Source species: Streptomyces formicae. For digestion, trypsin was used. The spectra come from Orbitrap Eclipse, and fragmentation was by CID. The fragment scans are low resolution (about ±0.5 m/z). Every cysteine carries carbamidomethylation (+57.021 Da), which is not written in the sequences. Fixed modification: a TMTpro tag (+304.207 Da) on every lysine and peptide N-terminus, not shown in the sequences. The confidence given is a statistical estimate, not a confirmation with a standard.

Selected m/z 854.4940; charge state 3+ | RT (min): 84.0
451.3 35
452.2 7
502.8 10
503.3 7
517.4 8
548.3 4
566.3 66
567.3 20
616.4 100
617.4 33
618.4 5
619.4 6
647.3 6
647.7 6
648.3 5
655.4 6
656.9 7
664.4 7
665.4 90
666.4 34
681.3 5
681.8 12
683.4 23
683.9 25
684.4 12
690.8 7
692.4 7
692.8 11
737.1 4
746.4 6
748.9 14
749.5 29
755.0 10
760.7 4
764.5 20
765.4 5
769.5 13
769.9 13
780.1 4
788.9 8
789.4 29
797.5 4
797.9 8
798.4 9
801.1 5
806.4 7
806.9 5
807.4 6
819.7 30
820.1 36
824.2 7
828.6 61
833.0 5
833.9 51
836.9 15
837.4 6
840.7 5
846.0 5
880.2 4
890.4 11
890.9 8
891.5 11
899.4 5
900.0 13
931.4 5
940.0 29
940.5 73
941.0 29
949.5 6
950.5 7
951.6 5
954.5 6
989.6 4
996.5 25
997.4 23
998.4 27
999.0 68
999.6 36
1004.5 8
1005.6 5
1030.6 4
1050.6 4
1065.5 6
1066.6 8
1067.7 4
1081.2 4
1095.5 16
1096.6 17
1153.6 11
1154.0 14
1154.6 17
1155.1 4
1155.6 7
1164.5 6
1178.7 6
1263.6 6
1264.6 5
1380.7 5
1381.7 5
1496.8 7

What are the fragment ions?
451.3 (y1 +K), 566.3 (y2 +D), 665.4 (y3 +V), 764.5 (y4 +V), 950.5 (y6 +VS), 1065.5 (y7 +D), 1178.7 (y8 +L), 819.7 (y13++), 517.4 (b2 +VI), 616.4 (b3 +V), 1154.6 (b8), 656.9 (b10++ +GT), 692.8 (b11++ +A), 1496.8 (b12 +L), 748.9 (b12++), 900.0 (b15++ +DVS), 999.0 (b17++ +VV), 548.3 (y2-H2O), 746.4 (y4-H2O), 683.4 (b11-H2O++), 890.4 (b15-H2O++), 940.0 (b16-H2O++), 452.2 (y1 isotope), 567.3 (y2 isotope), 617.4 (b3 isotope), 666.4 (y3 isotope), 765.4 (y4 isotope), 951.6 (y6 isotope)

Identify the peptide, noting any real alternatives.
VIVPPNTEGTALDVSVVDK
Conf.: high, 99%

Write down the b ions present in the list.
b2, b3, b8, b10, b11, b12, b15 and b17.

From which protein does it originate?
Putative secreted protein (KY5_0310c, A0A291Q1F6), residues 590 to 608.